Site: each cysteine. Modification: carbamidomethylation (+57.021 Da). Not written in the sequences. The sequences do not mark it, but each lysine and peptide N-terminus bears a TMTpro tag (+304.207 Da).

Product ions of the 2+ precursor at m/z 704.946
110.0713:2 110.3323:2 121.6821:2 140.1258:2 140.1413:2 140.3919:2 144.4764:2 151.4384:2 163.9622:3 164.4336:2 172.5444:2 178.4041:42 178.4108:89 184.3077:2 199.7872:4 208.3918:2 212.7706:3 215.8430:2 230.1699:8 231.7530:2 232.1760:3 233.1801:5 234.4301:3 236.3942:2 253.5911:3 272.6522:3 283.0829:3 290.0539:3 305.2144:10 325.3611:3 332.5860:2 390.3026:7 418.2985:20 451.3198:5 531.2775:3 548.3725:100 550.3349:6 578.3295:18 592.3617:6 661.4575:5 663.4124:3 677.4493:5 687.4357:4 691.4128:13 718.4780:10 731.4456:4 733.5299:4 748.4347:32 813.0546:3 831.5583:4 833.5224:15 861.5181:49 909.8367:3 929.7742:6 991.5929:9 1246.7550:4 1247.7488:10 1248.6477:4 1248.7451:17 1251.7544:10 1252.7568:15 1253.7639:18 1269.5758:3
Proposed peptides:
  LCIGIPK (near certain)
Elemental formula: C52[13C]14H115N11[15N]4O15S; Share of listed intensity explained: 48%; Cleavages seen: 6 of 6; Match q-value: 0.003; Protein: Glutamyl-tRNA(Gln) amidotransferase subunit A, mitochondrial (QRSL1, Q9H0R6); Protein's organism: Homo sapiens; Stretches of unproven order: none
Assigned peaks: 548.37: y2 | 861.52: b5 | 748.43: b4 | 418.30: b1 | 578.33: b2 | 833.52: a5 | 691.41: b3 | 305.21: cleaved tag | 718.48: y4 | 991.59: y6 | 390.30: a1 | 550.33: a2 | 451.32: y1 | 661.46: y3 | 831.56: y5 | 663.41: a3

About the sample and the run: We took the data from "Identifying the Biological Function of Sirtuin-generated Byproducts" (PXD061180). The origin of the sample is Homo sapiens. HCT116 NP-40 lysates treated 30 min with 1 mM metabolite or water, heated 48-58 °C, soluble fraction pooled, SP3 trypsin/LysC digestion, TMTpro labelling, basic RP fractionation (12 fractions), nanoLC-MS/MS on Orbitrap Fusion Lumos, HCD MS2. Recorded for this sample: strain: HCT116; material: cell lysate; extract: soluble fraction after 48-58 °C heat gradient; multiplexed treatments: water control, O-acetyl-ADP-ribose, ADP-ribose, nicotinamide, NAD, AMP (1 mM each). Cleaved with trypsin. Acquired on Orbitrap Fusion Lumos with HCD.